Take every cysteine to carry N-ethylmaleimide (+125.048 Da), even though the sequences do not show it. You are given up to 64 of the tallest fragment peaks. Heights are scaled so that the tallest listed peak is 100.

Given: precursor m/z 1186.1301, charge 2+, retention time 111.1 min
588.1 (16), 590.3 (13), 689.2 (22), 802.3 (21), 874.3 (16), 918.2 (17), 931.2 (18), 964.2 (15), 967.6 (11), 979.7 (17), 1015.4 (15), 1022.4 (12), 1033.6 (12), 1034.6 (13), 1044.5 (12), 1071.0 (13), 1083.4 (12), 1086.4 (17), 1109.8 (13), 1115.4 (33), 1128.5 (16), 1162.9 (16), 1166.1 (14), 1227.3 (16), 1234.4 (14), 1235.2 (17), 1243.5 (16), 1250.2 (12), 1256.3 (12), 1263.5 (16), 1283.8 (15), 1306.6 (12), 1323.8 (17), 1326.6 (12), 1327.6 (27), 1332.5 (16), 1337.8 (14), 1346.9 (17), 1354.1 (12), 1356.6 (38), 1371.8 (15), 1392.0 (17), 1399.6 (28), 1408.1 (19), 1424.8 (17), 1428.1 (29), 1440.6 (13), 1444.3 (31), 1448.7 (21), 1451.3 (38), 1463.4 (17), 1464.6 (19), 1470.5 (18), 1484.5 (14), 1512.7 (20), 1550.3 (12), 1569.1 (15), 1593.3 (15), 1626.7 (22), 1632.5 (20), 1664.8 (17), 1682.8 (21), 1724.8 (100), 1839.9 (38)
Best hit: GTFIIDPDGVIQALEITADGIGR
Estimated confidence: secure, 99%
Mods: none
Molecular formula: C105H171N27O35
Theoretical neutral mass: 2370.2431 Da
Share of listed intensity explained: 38%
Bonds covered: 12 of 22
Precursor neutral mass: 2370.246 Da
Order not shown by the fragments: G1-F3, P7-D8, G9-V10, A18-R23
Marked peaks:
588.1 16 y6
590.3 13 unknown
689.2 22 y7
802.3 21 y8
874.3 16 unknown
918.2 17 unknown
931.2 18 y9
964.2 15 unknown
967.6 11 unknown
979.7 17 unknown
1015.4 15 b10
1022.4 12 unknown
1033.6 12 y20^2
1034.6 13 unknown
1044.5 12 y10
1071.0 13 unknown
1083.4 12 unknown
1086.4 17 unknown
1109.8 13 unknown
1115.4 33 y11
1128.5 16 b11
1162.9 16 unknown
1166.1 14 unknown
1227.3 16 unknown
1234.4 14 unknown
1235.2 17 unknown
1243.5 16 y12
1250.2 12 unknown
1256.3 12 b12
1263.5 16 unknown
1283.8 15 unknown
1306.6 12 unknown
1323.8 17 unknown
1326.6 12 unknown
1327.6 27 b13
1332.5 16 unknown
1337.8 14 unknown
1346.9 17 unknown
1354.1 12 unknown
1356.6 38 y13
1371.8 15 unknown
1392.0 17 unknown
1399.6 28 unknown
1408.1 19 unknown
1424.8 17 unknown
1428.1 29 unknown
1440.6 13 b14
1444.3 31 unknown
1448.7 21 unknown
1451.3 38 unknown
1463.4 17 unknown
1464.6 19 unknown
1470.5 18 unknown
1484.5 14 unknown
1512.7 20 y15
1550.3 12 unknown
1569.1 15 unknown
1593.3 15 unknown
1626.7 22 unknown
1632.5 20 unknown
1664.8 17 b16-18
1682.8 21 b16
1724.8 100 y17
1839.9 38 y18

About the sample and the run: The enzyme used for digestion was trypsin. How were the spectra acquired? On Orbitrap Fusion Lumos, using CID. Fragments were measured at unit resolution, so match them within 0.5 m/z.